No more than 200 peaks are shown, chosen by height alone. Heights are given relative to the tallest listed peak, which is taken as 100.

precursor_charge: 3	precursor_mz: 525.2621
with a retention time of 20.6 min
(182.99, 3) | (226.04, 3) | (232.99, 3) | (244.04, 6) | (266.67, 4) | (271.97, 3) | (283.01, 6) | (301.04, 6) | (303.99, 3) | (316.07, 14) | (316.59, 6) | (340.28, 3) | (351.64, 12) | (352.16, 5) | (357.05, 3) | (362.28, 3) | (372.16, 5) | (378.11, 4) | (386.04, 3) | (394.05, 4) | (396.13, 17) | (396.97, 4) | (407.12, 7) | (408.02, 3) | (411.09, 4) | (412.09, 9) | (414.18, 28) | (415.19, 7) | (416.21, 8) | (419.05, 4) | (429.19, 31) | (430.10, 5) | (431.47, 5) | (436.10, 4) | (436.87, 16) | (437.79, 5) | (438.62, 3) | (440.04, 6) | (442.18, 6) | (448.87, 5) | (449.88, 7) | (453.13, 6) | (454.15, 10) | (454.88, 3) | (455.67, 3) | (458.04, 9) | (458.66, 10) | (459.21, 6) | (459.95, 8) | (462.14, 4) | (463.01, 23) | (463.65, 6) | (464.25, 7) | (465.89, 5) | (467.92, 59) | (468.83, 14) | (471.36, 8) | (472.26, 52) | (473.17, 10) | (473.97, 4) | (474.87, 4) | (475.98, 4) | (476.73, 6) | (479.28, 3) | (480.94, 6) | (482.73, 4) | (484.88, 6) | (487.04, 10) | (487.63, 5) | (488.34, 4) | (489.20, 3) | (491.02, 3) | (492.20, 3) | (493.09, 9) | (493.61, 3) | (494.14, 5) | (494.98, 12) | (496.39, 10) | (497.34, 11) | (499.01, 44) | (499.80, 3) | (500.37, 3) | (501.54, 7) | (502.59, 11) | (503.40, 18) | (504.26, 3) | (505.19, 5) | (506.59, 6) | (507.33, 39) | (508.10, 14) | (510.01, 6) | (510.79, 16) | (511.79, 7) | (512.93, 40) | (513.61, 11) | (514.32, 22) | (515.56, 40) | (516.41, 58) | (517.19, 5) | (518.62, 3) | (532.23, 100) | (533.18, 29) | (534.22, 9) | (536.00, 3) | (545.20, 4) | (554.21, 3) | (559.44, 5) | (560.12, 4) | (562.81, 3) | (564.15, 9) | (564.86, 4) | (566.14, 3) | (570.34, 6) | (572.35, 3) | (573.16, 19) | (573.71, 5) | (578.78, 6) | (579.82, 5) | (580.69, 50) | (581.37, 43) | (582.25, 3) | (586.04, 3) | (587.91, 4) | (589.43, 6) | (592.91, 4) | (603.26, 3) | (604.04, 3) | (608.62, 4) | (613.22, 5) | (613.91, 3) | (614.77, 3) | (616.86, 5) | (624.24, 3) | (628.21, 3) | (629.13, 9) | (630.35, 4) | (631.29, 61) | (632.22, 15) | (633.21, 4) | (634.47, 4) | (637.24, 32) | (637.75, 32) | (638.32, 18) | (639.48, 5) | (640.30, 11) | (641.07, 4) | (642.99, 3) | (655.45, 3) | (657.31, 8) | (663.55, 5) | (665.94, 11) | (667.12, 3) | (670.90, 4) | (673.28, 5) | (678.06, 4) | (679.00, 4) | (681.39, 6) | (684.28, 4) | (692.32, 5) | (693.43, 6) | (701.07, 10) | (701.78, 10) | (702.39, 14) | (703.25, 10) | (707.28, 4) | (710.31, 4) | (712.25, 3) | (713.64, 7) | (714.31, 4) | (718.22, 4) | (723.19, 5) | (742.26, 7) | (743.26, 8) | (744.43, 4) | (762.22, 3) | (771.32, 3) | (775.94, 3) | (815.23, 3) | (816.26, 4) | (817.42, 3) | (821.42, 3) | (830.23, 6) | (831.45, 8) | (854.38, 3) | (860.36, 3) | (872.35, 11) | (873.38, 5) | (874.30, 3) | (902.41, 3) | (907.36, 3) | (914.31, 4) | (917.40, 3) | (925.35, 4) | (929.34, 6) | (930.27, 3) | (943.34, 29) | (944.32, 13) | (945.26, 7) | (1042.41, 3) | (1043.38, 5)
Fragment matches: y4 429.19, y5 532.23, y6 631.29, y6++ 316.07, y7 702.39, y7++ 351.64, y11++ 580.69, y12++ 637.75, y13++ 701.78, b3 301.04, b4 414.18, b6 640.30, b7 743.26, b8 872.35, b8++ 436.87, b9 943.34, b9++ 472.26, b10 1042.41, b11++ 573.16, b13++ 665.94, y9-H2O++ 458.66, b4-H2O 396.13, b11-H2O++ 564.15, y9++ or y13+++ 467.92, b4-H2O M+1 396.97, b4 M+1 415.19, y4 M+1 430.10, y5 M+1 533.18, y6 M+1 632.22, b7 M+1 744.43, b8 M+1 873.38, b9 M+1 944.32
Leading candidate: GDKLPECEAVCGKPK
Confidence: 0.99
Mods: none
Elemental formula: C66H112N18O22S2
Monoisotopic mass: 1572.7640 Da
Backbone bonds with an ion: 10 of 14
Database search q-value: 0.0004
Cleavage: one end was not made by the enzyme
Residues whose order the peaks leave open: G1-D2, P5-E6, G12-K13, P14-K15

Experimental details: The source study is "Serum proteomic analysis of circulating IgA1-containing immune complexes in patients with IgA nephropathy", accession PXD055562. The sample was taken from Homo sapiens. The study asks which serum proteins travel with IgA1 in circulating immune complexes in IgA nephropathy. Serum IgA1 from patients and healthy controls was purified and separated by size exclusion chromatography into three molecular forms: immune complexes, polymeric IgA1 and monomeric IgA1. Each form was proteolytically digested and its proteome profiled by LC-MS. Experimental condition: material: blood serum; extract: monomeric IgA1 fraction. Protease: trypsin. Spectra were acquired on LTQ Orbitrap Velos. Fragment m/z values are accurate only to about 0.5.